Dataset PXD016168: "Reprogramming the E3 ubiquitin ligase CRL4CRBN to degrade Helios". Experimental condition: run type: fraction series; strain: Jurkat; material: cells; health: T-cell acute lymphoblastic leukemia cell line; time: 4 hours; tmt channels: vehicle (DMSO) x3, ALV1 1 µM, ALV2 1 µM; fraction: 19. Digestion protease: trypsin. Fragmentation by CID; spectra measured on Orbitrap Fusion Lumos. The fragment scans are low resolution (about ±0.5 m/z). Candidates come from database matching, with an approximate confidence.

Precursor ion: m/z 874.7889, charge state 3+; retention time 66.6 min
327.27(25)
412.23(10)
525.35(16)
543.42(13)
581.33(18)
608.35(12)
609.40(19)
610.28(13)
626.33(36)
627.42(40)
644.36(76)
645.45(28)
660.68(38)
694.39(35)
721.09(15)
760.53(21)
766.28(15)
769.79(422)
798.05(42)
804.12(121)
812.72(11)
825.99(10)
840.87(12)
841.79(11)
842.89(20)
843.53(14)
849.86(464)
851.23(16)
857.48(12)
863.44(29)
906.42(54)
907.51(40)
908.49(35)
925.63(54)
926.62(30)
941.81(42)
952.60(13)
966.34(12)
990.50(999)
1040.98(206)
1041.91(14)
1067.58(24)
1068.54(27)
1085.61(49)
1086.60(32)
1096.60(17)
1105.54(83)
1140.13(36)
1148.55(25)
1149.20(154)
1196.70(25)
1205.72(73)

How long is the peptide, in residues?
21 amino acid residues.

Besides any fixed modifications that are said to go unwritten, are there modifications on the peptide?
Yes, specifically carbamidomethylation on C10 and a TMT 6/10/11-plex tag on K21.

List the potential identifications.
1. NVLSETPAIC[+57.0215]PPQNTENQRPK[+229.1629]: 99%

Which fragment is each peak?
{"327.27": "b3", "626.33": "b6-H2O", "627.42": "b6-NH3", "644.36": "b6", "645.45": "b6 13C", "660.68": "y15+++", "694.39": "y16+++", "769.79": "y11++", "804.12": "y19+++", "849.86": "y12++", "925.63": "b9", "926.62": "b9 13C", "941.81": "y14++", "990.50": "y15++", "1040.98": "y16++", "1067.58": "b10-H2O", "1068.54": "b10-NH3", "1085.61": "b10", "1086.60": "b10 13C", "1105.54": "y17++", "1148.55": "y18++"}

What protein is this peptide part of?
WD repeat and HMG-box DNA-binding protein 1 (WDHD1, O75717), residues 999 to 1019.

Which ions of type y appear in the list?
y11, y12, y14, y15, y16, y17, y18 and y19.

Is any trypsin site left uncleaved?
No missed cleavages.